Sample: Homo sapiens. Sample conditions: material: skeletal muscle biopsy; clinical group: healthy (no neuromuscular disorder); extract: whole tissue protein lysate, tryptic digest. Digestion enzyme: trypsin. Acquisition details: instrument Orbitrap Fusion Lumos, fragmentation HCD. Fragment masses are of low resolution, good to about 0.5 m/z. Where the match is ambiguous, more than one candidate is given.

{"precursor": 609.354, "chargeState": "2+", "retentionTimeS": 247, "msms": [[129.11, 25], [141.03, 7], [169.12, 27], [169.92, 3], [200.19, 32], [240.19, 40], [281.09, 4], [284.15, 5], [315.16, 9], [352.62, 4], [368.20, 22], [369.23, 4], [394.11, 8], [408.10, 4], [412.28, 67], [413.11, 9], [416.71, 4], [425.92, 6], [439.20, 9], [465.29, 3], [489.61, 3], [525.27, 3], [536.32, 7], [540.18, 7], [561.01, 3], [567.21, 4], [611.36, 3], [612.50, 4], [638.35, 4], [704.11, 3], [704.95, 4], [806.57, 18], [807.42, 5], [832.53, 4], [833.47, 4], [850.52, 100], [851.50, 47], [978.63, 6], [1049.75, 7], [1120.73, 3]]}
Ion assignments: 850.52 = y10, 412.28 = y4, 851.50 = y10 isotope, 240.19 = b3, 200.19 = y2-H2O, 169.12 = b2, 129.11 = y1-H2O, 368.20 = b4, 806.57 = b10, 413.11 = y4 isotope, 315.16 = y3, 141.03 = a2, 1049.75 = y12, 536.32 = b6, 425.92 = y10++, 978.63 = y11, 807.42 = b10 isotope, 832.53 = y10-H2O, 369.23 = b4 isotope, 1120.73 = y13, 561.01 = y13++, 525.27 = y12++, 611.36 = y7
Sequences that fit:
1. PAAKPAAAGAPPAK (0.99)
PTMs: none
Monoisotopic mass: 1216.6928 Da
Bond coverage: 8 of 13
Precursor neutral mass: 1216.693 Da
Order not shown by the fragments: P5-A6, A8-A10, P12-K14